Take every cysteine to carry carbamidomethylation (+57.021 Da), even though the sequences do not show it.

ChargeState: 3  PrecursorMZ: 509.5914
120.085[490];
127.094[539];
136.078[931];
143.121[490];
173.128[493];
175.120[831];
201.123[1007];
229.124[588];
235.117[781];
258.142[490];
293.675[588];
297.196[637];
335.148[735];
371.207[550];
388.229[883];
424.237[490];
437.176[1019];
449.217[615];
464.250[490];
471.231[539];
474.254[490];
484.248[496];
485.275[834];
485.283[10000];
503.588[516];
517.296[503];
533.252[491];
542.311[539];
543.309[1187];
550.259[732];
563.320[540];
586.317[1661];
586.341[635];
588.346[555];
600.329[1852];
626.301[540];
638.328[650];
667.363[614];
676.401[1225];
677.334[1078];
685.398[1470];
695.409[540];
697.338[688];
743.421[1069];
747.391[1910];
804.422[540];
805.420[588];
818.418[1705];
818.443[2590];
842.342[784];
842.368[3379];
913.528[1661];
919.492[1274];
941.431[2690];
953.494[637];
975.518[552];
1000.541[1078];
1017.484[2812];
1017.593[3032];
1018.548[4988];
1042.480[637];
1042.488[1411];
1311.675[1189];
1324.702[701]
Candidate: DSPHIYEVTPNVR
Assignment confidence: 99%
Mass error: -0.1 ppm
Explained intensity: 33%
Backbone bonds with an ion: 8 of 12
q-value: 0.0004
Neutral mass: 1525.752 Da
Order taken from the database: D1-S2, P3-H4, Y6-E7, N11-V12
Assigned peaks: 485.283 y4 | 842.368 b7 | 941.431 b8 | 685.398 y6 | 437.176 b4 | 136.078 Y immonium | 388.229 y3 | 175.120 y1 | 550.259 b5 | 1324.702 y11 | 1042.480 b9 | 586.341 y5 | 371.207 y3-NH3 | 503.588 parent-H2O+++

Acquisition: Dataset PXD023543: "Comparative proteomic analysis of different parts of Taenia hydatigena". The sample is from Taenia hydatigena. Enzymatic digestion was performed using trypsin. Acquisition instrument: TripleTOF 5600.